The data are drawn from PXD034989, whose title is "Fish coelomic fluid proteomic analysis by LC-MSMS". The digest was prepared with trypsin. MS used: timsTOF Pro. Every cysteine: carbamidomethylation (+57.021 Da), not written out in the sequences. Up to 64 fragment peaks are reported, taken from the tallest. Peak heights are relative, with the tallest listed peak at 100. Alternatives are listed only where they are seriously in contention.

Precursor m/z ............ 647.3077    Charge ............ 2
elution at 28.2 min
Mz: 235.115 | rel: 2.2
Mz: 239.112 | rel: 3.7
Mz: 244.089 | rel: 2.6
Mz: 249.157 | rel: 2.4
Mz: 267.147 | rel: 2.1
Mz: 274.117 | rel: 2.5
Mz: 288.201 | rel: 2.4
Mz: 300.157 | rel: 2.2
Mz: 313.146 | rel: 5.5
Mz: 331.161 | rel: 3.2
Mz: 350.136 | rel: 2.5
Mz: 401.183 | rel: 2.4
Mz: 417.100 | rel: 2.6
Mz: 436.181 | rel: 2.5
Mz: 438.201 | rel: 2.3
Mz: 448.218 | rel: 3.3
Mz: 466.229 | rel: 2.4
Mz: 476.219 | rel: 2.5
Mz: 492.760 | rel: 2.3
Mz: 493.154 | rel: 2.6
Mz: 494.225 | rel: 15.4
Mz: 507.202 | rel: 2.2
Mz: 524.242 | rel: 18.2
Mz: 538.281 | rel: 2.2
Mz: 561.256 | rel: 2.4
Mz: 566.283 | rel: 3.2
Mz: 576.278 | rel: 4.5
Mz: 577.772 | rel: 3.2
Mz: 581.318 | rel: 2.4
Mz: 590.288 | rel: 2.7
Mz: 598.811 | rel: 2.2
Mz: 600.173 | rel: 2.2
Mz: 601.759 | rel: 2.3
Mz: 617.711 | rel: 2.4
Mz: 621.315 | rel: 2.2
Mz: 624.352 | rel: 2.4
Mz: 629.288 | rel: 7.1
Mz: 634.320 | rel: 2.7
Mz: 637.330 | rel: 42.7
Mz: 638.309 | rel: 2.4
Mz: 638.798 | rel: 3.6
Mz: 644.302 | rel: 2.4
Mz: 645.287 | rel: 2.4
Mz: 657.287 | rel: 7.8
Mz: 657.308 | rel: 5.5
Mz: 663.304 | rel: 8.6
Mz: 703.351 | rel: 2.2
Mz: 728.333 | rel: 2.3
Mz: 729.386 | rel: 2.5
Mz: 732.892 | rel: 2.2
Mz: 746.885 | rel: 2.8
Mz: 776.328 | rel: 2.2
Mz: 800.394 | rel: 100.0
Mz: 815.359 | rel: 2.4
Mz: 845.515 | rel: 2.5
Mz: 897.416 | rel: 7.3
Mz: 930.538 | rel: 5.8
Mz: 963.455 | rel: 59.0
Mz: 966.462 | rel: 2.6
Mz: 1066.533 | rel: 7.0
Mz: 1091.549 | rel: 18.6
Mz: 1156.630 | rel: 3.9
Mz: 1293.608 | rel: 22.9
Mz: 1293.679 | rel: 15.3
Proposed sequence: SDKYYLAYDR (confidence 99%)
Monoisotopic mass: 1292.6037 Da
Precursor error: -2.2 ppm
Backbone bonds with an ion: 5 of 9
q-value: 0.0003
Precursor neutral mass: 1292.601 Da
Fragment ions: 331.161: b3 | 350.136: int. AYD | 436.181: y3-NH3 | 466.229: a4 | 494.225: b4 | 524.242: y4 | 629.288: a5 | 637.330: y5 | 638.309: parent-H2O++ | 638.798: parent-NH3++ | 657.287: b5 | 800.394: y6 | 963.455: y7 | 1091.549: y8 | 1293.608: parent